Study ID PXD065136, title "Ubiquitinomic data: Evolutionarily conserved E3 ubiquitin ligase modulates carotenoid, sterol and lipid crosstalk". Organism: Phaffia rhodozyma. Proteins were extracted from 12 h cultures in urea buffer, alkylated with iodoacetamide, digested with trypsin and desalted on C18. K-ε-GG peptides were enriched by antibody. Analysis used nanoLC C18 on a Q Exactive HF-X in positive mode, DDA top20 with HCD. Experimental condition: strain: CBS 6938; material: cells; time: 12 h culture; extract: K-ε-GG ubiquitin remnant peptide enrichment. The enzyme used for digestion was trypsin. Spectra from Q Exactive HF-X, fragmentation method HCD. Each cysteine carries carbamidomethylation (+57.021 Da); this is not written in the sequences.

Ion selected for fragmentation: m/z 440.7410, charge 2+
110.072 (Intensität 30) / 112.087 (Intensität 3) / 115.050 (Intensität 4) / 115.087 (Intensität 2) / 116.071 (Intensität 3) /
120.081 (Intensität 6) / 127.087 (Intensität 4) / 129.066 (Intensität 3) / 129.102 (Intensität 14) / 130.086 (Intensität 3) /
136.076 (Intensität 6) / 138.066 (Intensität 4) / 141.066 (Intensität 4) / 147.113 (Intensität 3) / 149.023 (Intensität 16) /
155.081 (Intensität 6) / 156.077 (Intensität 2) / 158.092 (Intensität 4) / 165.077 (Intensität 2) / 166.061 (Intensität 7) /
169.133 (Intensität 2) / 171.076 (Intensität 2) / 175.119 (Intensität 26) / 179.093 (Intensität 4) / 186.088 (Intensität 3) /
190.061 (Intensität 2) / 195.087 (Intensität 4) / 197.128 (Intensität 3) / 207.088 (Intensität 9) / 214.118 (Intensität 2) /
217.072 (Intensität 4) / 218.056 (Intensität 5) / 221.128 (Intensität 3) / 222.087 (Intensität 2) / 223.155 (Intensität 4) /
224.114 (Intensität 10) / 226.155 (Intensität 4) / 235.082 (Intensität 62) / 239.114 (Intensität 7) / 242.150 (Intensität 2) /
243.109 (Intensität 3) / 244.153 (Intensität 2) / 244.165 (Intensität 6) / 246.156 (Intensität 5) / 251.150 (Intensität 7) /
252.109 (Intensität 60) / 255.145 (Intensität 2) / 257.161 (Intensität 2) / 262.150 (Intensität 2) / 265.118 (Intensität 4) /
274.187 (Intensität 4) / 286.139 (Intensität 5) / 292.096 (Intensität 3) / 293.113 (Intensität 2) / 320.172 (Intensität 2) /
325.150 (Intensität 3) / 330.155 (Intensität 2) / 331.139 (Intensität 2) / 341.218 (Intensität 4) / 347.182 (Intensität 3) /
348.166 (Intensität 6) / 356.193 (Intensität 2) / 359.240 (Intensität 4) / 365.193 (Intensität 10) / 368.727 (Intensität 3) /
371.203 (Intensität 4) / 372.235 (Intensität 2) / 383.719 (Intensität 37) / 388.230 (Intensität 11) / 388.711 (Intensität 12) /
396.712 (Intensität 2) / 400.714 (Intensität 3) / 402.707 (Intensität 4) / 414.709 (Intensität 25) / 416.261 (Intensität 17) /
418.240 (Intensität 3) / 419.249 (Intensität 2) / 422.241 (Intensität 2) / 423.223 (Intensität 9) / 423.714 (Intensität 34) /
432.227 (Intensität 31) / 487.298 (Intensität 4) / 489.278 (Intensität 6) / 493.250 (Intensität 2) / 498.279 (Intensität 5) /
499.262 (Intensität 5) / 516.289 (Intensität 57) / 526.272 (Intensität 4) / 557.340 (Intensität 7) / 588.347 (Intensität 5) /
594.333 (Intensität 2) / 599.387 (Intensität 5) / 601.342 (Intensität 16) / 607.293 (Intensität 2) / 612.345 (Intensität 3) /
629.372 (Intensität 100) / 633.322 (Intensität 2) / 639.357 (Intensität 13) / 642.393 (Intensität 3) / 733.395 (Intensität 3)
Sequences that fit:
1) NHLQNVR, probability 99%
Elemental formula: C36H61N15O11 | Calculated monoisotopic mass: 879.4675 Da | Precursor error: -0.1 ppm | Intensity explained: 57% | Bonds covered: 6 of 6 | Organism: Phaffia rhodozyma | Order not fixed by the main ion series: none
Peak assignments:
629.372  y5
235.082  b2-NH3
252.109  b2
516.289  y4
383.719  y6++
432.227  p-NH3++
110.072  Imm-H
175.119  y1
388.230  y3
224.114  a2
365.193  b3
251.150  int(HL)
348.166  b3-NH3
499.262  y4-NH3
498.279  y4-H2O
158.092  y1-NH3
223.155  int(HL-CO)
371.203  y3-NH3
274.187  y2
112.087  Imm-R-NH3
612.345  y5-NH3
347.182  b3-H2O
243.109  int(QN)
356.193  int(LQN)
214.118  int(NV)
607.293  b5
242.150  int(LQ)
493.250  b4
257.161  y2-NH3